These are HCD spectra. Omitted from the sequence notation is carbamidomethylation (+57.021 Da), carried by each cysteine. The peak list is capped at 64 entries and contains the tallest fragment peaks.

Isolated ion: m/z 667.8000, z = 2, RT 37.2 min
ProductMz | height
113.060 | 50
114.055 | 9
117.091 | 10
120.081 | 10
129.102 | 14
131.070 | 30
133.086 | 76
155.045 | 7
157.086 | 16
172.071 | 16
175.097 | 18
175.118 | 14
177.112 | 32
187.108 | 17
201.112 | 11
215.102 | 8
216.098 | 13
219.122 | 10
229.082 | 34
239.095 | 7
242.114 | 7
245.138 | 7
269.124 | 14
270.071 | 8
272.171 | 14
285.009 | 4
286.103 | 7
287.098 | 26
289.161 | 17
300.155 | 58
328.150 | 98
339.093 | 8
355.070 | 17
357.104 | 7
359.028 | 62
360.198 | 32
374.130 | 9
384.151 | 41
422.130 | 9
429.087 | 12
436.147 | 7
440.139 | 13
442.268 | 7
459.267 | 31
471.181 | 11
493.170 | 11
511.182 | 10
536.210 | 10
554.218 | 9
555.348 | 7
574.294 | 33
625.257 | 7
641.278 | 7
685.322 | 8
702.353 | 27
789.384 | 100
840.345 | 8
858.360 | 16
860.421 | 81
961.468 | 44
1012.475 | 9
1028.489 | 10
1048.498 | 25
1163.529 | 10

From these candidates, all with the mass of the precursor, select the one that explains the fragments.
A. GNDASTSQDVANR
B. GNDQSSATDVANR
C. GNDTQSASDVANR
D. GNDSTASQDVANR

Option D.

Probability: 0.99
Peak assignments:
m/z 175.118: y1
m/z 289.161: y2
m/z 360.198: y3
m/z 459.267: y4
m/z 574.294: y5
m/z 702.353: y6
m/z 789.384: y7
m/z 860.421: y8
m/z 961.468: y9
m/z 1048.498: y10
m/z 1163.529: y11
m/z 172.071: b2
m/z 287.098: b3
m/z 374.130: b4
m/z 685.322: y6-17
m/z 155.045: b2-17
m/z 270.071: b3-17
m/z 357.104: b4-17